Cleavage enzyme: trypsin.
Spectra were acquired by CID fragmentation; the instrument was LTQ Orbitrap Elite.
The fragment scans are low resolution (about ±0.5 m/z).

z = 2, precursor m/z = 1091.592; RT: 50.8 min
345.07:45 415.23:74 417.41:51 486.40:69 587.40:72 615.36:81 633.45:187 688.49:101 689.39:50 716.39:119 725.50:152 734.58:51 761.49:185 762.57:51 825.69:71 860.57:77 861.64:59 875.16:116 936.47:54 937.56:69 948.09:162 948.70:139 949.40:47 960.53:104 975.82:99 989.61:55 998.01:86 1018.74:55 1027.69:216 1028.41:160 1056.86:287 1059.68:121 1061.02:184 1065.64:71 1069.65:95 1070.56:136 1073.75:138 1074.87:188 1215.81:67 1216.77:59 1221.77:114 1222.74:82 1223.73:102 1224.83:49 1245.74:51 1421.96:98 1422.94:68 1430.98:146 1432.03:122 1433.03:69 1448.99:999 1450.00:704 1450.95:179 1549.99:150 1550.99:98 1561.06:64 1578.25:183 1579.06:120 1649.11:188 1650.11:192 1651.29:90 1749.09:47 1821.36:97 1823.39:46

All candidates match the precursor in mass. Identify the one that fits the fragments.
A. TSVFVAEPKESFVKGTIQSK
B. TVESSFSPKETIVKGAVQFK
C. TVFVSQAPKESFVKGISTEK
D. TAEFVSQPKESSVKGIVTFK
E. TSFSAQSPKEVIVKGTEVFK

It is A, TSVFVAEPKESFVKGTIQSK.

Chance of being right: 0.99
Identified fragments: 633.45 = y6, 761.49 = y7, 860.57 = y8, 1223.73 = y11, 1448.99 = y13, 1649.11 = y15, 948.09 = y17++, 998.01 = y18++, 734.58 = b7, 1421.96 = b13, 1549.99 = b14, 1821.36 = b17, 1018.74 = b19++, 615.36 = y6-H2O, 989.61 = y9-H2O, 1430.98 = y13-H2O, 1561.06 = y14-NH3, 417.41 = b4-H2O, 587.40 = b6-H2O, 1070.56 = b10-H2O, 716.39 = b7-H2O or y13-H2O++, 762.57 = y7 13C, 1224.83 = y11 13C, 1422.94 = b13 13C, 1432.03 = y13-H2O 13C, 1450.00 = y13 13C, 1550.99 = b14 13C, 1650.11 = y15 13C